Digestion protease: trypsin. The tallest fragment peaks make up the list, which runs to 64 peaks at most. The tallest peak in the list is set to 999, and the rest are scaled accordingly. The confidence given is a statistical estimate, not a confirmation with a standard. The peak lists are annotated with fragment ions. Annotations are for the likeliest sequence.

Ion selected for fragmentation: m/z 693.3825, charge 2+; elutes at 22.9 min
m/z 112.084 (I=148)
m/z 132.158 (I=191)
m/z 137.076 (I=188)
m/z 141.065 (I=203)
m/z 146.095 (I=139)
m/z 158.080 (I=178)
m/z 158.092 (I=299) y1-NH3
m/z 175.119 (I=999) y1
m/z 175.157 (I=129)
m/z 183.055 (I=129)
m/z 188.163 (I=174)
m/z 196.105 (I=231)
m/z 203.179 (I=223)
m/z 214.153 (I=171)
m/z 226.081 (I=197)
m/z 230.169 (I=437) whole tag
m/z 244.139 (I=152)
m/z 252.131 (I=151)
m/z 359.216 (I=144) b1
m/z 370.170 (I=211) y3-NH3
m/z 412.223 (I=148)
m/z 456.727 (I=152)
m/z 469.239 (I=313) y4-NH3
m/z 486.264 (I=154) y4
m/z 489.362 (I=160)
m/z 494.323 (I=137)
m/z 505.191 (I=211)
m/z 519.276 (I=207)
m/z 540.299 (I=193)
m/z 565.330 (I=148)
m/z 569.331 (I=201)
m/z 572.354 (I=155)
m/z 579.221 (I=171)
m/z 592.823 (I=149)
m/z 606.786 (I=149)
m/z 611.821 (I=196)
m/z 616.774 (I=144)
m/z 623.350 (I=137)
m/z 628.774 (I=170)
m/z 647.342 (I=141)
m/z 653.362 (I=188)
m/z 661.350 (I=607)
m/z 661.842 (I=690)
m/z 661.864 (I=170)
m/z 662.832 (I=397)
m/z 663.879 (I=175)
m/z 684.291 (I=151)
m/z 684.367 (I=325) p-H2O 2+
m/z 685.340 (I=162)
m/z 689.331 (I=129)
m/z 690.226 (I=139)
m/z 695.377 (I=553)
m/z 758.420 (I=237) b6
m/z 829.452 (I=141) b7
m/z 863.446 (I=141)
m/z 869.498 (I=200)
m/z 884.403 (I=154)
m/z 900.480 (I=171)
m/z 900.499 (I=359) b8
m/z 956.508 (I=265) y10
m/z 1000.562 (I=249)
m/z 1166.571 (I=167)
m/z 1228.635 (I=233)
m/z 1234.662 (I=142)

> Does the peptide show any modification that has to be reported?
Yes, list a TMT 6/10/11-plex tag on the N-terminus.

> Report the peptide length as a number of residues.
Its length is 12 residues.

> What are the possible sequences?
[+229.1629]-EAGTGLAAVPDR (0.99)